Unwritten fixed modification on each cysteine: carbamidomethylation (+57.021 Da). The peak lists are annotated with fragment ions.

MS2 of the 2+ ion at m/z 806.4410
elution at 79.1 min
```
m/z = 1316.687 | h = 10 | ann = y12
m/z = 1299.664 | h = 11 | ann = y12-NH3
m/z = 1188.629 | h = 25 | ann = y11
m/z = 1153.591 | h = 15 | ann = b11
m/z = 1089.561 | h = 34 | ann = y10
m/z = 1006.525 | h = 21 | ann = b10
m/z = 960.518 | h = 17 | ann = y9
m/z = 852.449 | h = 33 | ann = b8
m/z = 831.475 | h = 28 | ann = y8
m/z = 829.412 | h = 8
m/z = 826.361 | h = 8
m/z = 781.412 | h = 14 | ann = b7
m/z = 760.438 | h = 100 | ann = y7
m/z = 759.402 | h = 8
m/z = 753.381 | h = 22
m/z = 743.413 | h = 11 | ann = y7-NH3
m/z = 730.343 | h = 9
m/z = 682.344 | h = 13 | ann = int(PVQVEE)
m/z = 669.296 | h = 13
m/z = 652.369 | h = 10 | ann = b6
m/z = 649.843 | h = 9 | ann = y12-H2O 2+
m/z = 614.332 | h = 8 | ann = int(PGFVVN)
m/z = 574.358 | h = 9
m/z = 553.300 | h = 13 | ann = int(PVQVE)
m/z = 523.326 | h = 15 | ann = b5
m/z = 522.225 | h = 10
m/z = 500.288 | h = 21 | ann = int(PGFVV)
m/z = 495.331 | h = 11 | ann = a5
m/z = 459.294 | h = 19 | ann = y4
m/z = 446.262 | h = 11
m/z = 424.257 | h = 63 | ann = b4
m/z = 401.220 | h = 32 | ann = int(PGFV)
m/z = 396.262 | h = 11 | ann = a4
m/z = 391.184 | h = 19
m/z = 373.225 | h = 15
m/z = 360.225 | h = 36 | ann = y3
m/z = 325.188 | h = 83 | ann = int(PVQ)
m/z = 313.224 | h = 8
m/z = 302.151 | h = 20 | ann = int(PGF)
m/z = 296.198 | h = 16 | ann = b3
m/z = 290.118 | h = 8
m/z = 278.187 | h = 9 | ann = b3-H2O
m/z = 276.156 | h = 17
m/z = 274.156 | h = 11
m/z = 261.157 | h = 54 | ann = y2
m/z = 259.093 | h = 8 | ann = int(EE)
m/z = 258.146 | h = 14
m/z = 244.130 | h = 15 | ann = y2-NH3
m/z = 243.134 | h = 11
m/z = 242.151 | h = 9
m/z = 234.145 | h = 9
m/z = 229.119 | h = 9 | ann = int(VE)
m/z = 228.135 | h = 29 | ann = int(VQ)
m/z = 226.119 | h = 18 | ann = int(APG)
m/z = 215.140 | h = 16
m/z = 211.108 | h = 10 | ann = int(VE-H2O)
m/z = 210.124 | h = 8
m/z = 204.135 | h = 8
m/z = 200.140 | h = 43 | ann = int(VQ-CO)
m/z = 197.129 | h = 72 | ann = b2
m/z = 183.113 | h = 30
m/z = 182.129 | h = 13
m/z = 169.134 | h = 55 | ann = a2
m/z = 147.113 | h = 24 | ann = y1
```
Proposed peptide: VPVQVEEAPGFVVNK
Est. probability: 0.98
Competing matches: none close
Mods: none
Elemental formula: C74H118N18O22
Mass error: +0.4 ppm
Bonds covered: 12 of 14
From protein: 3-hydroxyacyl-CoA dehydrogenase, NAD binding domain protein (hbd, D5RAC0)
Residues: 172-186
Organism: Fusobacterium nucleatum

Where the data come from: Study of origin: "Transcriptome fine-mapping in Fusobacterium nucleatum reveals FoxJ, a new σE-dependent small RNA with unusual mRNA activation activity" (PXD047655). Taxonomy: Fusobacterium nucleatum subsp. nucleatum ATCC 23726. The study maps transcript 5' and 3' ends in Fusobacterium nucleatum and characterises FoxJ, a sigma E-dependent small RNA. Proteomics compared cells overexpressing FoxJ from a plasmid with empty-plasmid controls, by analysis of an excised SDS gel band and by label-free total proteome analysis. Conditions of this sample: strain: ATCC 23726; material: cells; genome: NZ_CP028109.1. Digestion was done with trypsin. Instrument: Orbitrap Fusion, HCD.